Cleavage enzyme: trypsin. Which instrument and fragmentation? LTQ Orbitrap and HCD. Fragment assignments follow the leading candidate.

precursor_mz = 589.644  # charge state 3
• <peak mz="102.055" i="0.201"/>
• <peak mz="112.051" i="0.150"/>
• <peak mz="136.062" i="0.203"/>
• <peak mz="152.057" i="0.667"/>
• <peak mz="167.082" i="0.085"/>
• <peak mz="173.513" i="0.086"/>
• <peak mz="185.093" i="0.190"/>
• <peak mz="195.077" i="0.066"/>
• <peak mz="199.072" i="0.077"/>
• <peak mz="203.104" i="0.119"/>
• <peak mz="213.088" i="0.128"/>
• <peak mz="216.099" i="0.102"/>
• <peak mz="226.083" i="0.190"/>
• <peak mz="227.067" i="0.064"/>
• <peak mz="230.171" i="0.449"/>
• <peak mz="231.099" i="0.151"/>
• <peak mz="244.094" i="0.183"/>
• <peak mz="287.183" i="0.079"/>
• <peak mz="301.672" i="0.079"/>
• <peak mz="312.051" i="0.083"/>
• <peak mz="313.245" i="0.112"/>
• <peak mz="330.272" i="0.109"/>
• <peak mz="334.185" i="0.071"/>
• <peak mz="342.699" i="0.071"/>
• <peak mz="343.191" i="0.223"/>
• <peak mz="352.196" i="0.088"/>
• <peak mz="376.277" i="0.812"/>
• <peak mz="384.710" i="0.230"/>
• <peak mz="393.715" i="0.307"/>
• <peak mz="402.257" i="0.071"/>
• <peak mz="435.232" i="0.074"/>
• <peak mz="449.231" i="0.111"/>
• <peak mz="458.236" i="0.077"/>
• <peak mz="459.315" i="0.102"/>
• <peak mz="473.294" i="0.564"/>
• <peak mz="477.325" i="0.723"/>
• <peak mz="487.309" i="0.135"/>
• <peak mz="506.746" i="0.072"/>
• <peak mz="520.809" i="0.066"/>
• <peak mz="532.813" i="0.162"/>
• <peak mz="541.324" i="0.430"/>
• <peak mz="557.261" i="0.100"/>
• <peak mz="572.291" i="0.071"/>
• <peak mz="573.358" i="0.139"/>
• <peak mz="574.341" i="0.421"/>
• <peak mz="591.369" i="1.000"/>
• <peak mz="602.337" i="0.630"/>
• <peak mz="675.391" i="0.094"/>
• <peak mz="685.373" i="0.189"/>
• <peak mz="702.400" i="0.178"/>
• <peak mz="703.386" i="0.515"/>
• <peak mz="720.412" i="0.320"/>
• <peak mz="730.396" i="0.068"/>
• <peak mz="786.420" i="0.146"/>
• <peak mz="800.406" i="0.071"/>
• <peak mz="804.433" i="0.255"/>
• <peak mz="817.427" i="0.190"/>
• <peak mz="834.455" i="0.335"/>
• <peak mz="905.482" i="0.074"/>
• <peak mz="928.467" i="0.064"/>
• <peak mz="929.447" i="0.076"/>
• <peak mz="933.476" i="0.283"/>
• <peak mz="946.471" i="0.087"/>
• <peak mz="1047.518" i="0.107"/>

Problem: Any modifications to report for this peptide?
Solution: Yes. Present: a TMT 6/10/11-plex tag on K2 and a TMT 6/10/11-plex tag on K11.

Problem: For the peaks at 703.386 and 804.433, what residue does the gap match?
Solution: The distance between the peaks is 101.047, which fits the residue mass of threonine (T), 101.048.

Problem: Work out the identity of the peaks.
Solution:
102.055  imm E
185.093  internal-TT-H2O
203.104  internal-TT
213.088  internal-ET-H2O
216.099  internal-NT
226.083  internal-EN-H2O
230.171  intact tag
231.099  internal-ET
244.094  internal-EN
287.183  y3-H2O^2
301.672  b3^2
343.191  b4-H2O^2
352.196  b4^2
376.277  y1
393.715  b5-H2O^2
458.236  b6-H2O^2
459.315  y2-H2O
473.294  b2
477.325  y2
487.309  internal-K[TMT6plex]E
573.358  y3-H2O
574.341  a3
591.369  y3
602.337  b3
675.391  a4
685.373  b4-H2O
702.400  y4-H2O
703.386  b4
720.412  y4
786.420  b5-H2O
804.433  b5
817.427  y5-NH3
834.455  y5
905.482  a6
933.476  b6
946.471  y6-NH3
1047.518  b7

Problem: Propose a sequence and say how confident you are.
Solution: DK[TMT6plex]ETTENENTK[TMT6plex]
Certainty: 99%
Alternatives: none

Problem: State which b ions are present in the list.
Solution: b2, b3, b4, b5, b6 and b7.